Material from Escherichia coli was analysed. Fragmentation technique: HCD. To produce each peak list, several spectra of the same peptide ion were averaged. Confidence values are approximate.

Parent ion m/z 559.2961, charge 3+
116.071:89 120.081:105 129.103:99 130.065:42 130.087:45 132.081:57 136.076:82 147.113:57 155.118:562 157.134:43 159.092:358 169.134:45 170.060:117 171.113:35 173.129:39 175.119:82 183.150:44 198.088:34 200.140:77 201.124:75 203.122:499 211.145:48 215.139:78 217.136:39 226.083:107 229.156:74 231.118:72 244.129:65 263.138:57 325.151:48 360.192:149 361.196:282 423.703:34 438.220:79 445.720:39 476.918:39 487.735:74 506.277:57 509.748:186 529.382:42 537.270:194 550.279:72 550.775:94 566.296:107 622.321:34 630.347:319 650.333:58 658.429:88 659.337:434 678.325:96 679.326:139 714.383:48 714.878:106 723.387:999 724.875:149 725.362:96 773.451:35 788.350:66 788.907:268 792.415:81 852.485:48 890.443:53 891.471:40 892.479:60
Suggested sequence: VMWGSRWDELLRK - 0.99
Modified residues: none
Peak assignments:
116.071 89 unknown
120.081 105 unknown
129.103 99 y1-H2O
130.065 42 unknown
130.087 45 y1-NH3
132.081 57 unknown
136.076 82 unknown
147.113 57 y1
155.118 562 unknown
157.134 43 unknown
159.092 358 W immonium
169.134 45 unknown
170.060 117 unknown
171.113 35 unknown
173.129 39 unknown
175.119 82 unknown
183.150 44 unknown
198.088 34 unknown
200.140 77 y3-NH3++
201.124 75 unknown
203.122 499 a2
211.145 48 unknown
215.139 78 unknown
217.136 39 unknown
226.083 107 unknown
229.156 74 unknown
231.118 72 b2
244.129 65 unknown
263.138 57 unknown
325.151 48 unknown
360.192 149 unknown
361.196 282 unknown
423.703 34 unknown
438.220 79 unknown
445.720 39 unknown
476.918 39 unknown
487.735 74 unknown
506.277 57 unknown
509.748 186 unknown
529.382 42 y4
537.270 194 unknown
550.279 72 unknown
550.775 94 unknown
566.296 107 unknown
622.321 34 unknown
630.347 319 y10++
650.333 58 unknown
658.429 88 y5
659.337 434 unknown
678.325 96 unknown
679.326 139 unknown
714.383 48 y11-H2O++
714.878 106 y11-NH3++
723.387 999 y11++
724.875 149 unknown
725.362 96 unknown
773.451 35 y6
788.350 66 unknown
788.907 268 y12++
792.415 81 unknown
852.485 48 unknown
890.443 53 unknown
891.471 40 unknown
892.479 60 unknown